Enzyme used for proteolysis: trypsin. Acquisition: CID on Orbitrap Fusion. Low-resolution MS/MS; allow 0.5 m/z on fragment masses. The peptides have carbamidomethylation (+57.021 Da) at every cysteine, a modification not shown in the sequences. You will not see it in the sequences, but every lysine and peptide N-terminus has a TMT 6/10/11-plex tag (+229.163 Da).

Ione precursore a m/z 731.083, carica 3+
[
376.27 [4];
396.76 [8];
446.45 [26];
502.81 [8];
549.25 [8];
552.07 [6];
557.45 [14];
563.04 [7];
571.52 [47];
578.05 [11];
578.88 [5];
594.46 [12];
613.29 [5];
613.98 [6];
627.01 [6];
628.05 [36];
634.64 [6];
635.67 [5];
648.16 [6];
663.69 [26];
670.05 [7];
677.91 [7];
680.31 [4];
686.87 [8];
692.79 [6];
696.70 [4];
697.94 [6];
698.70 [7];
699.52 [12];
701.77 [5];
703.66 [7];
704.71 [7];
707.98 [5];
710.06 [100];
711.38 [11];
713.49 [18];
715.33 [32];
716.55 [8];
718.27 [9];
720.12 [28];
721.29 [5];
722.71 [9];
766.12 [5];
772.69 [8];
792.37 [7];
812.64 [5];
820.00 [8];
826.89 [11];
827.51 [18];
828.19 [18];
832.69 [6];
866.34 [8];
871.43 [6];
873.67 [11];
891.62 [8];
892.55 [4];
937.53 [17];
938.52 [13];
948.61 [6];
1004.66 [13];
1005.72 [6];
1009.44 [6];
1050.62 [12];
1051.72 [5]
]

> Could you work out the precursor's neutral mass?
Applying (m/z − 1.00728) × 3 yields 2190.227 Da.

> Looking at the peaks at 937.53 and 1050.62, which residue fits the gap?
With a residue mass of 113.08, leucine or isoleucine (L/I) matches the gap of 113.09.

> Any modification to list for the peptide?
Yes, modified as follows: oxidation on M12.

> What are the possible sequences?
VQPTHVIHLAAM[+15.9949]VGGLFR [99%]

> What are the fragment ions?
ion	m/z
b(8)++	571.52
b(9)++	628.05
b(10)++	663.69
b(6)++	446.45
y(9)	937.53
b(7)	1004.66
y(9) isotope	938.52
y(11)++	594.46
y(10)	1050.62
b(6)-H2O	873.67
b(7)++	502.81
b(6)	891.62
y(5)	549.25
b(12)++	772.69
b(5)	792.37
b(7) isotope	1005.72
y(10) isotope	1051.72
b(6) isotope	892.55

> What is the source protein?
GDP-L-fucose synthase (GFUS, Q13630), residues 61 to 78.

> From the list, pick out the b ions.
b5, b6, b7, b8, b9, b10 and b12.